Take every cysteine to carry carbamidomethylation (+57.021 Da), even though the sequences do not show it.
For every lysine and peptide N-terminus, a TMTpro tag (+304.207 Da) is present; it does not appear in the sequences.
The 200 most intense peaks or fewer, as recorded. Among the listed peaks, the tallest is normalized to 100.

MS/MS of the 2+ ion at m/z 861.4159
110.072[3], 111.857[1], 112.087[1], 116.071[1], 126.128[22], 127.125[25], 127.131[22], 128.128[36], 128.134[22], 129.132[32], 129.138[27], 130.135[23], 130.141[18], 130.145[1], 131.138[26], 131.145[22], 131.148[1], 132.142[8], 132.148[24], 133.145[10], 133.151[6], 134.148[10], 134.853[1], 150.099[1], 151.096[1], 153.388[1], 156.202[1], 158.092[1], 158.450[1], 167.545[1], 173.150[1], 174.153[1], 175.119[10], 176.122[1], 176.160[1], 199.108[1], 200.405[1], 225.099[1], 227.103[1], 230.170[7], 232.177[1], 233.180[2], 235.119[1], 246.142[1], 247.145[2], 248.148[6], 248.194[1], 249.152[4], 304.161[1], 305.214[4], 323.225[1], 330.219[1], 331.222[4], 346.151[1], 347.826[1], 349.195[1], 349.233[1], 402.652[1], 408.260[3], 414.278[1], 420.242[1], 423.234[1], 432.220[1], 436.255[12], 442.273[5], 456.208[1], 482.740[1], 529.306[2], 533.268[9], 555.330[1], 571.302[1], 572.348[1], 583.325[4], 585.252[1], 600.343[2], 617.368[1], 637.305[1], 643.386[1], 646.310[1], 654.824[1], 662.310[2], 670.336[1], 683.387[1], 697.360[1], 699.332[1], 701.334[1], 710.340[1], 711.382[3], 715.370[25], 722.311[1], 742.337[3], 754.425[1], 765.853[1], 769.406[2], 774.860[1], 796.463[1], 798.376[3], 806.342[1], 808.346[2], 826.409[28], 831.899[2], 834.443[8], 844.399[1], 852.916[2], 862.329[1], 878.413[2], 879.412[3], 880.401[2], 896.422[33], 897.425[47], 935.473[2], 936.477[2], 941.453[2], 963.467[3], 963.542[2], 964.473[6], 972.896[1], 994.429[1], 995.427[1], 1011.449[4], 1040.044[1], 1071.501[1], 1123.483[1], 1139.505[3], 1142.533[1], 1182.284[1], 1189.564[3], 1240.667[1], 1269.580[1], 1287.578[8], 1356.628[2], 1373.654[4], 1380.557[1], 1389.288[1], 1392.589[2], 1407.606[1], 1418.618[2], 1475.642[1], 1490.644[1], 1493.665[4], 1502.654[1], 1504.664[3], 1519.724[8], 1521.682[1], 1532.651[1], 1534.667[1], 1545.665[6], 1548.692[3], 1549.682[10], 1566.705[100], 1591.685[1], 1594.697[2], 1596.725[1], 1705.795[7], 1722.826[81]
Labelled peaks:
175.119 → y1
304.161 → y2
432.220 → y3
533.268 → y4
662.310 → y5
896.422 → y7
1011.449 → y8
1139.505 → y9
436.255 → b1
583.325 → b2
711.382 → b3
826.409 → b4
963.467 → b5
1189.564 → b7
158.092 → y1-NH3
742.337 → y6-NH3
878.413 → y7-H2O
994.429 → y8-NH3
765.853 → b10-NH3(2+)
408.260 → a1
555.330 → a2
683.387 → a3
935.473 → a5
456.208 → internal-PETQ
585.252 → internal-PETQE
110.072 → Imm-H
112.087 → Imm-R-NH3
305.214 → whole tag
126.128 → reporter ion
127.125 → reporter ion
127.131 → reporter ion
128.128 → reporter ion
128.134 → reporter ion
129.132 → reporter ion
129.138 → reporter ion
130.135 → reporter ion
130.141 → reporter ion
130.145 → reporter ion
131.138 → reporter ion
131.145 → reporter ion
131.148 → reporter ion
132.142 → reporter ion
132.148 → reporter ion
133.145 → reporter ion
133.151 → reporter ion
134.148 → reporter ion
176.122 → y1 iso1
995.427 → y8-NH3 iso1
Possible identities: {"MFQN(+0.98)HPETQER": 0.99}
Modifications: deamidation on N4; Elemental formula: C67[13C]7H113N19[15N]2O24S; Calculated monoisotopic mass: 1720.8164 Da; Precursor mass error: +0.5 ppm; Backbone bonds with an ion: 10 of 10; Protein: Myoglobin (MB, A0A9F2N9H4); Observed mass: 1720.817 Da; Stretches of unproven order: none

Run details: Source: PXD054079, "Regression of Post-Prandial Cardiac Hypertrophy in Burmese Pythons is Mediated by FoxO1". Species sampled: Python bivittatus. Sample details: material: heart ventricle tissue; mixed: pooled feeding timepoints (TMT multiplex). Protein digestion was performed with trypsin. Data were collected on Q Exactive HF-X. Processing: isotope clusters collapsed and converted to charge 1; other peaks left as measured.